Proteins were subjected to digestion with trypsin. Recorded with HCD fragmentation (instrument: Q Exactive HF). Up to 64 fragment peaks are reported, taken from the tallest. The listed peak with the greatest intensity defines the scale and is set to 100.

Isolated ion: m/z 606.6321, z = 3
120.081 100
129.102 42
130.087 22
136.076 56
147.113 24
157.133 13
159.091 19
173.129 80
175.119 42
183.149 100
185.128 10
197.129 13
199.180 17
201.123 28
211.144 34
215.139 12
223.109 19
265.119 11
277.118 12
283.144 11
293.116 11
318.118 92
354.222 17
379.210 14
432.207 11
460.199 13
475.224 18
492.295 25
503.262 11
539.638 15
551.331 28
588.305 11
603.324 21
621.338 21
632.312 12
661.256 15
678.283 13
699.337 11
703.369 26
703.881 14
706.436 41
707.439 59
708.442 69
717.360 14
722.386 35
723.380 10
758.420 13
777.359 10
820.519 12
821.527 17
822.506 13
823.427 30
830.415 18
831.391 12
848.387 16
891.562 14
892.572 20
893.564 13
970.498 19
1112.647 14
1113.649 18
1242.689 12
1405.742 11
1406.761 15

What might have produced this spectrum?
QHGPEEVAFTTELFGR (confidence 99%)

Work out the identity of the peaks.
y_1 175.119, y_3 379.210, y_4 492.295, y_5 621.338, y_6 722.386, y_7 823.427, y_8 970.498, b_6 678.283, b_7 777.359, b_8 848.387, y_5-H2O 603.324, b_6-NH3 661.256, imm F 120.081

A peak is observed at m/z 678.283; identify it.
m/z 678.283 represents b_6, namely the first 6 residues (QHGPEE), charge 1+.

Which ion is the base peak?
The m/z 120.081 peak is imm F, meaning the immonium ion of phenylalanine.

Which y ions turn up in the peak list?
y1, y3, y4, y5, y6, y7 and y8.

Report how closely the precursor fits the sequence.
That is an error of 0.0 ppm, since the calculated m/z is 606.6321.